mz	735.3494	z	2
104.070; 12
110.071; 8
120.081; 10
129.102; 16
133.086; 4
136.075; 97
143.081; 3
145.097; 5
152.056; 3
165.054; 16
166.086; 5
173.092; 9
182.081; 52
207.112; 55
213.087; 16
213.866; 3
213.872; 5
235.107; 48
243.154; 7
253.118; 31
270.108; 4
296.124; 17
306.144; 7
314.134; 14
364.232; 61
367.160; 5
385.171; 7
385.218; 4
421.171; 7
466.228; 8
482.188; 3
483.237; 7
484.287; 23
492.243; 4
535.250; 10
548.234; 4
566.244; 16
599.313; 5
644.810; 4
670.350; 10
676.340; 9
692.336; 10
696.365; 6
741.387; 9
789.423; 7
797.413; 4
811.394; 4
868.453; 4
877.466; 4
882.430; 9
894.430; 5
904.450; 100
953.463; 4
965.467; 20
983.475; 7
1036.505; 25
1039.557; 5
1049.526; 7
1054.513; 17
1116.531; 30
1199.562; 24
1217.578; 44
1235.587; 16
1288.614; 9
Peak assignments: b(8) (904.450); imm. Y (136.075); a(2) (207.112); y(1) (182.081); b(2) (235.107); b(11) (1217.578); y(2) (253.118); b(10) (1116.531); b(11)-H2O (1199.562); internal DVRL (484.287); internal PDT-H2O (296.124); y(5) (566.244); internal DP (213.087); y(11) (1235.587); internal PDT (314.134); internal TA (173.092); b(6) (676.340); b(12) (1288.614); b(7) (789.423); b(3) (306.144); y(9) (1049.526); internal PDTA (385.171); b(4) (421.171); internal TA-CO (145.097); b(12)++ (644.810); internal RLD (385.218); y(5)-H2O (548.234); internal AA (143.081)
Best match: YAADVRLDPDTAY
Certainty: near certain, 99%
Modifications: none; Share of listed intensity explained: 66%; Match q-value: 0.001; Stretches of unproven order: Y1-A2, V5-R6, P9-D10

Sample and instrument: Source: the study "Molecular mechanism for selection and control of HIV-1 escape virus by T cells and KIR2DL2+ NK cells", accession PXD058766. The study covers Homo sapiens and Human immunodeficiency virus 1. Sample details: strain: CD4.221-C*12:02; material: B lymphoblastoid cells; treatment: HIV-1 NL4-3 infection; genotype: virus wild type; time: 3 days post infection; extract: HLA class I peptides (W6/32 immunoprecipitation); fraction: odd fraction pool. Protease: none. The mass spectrometer was Q Exactive HF.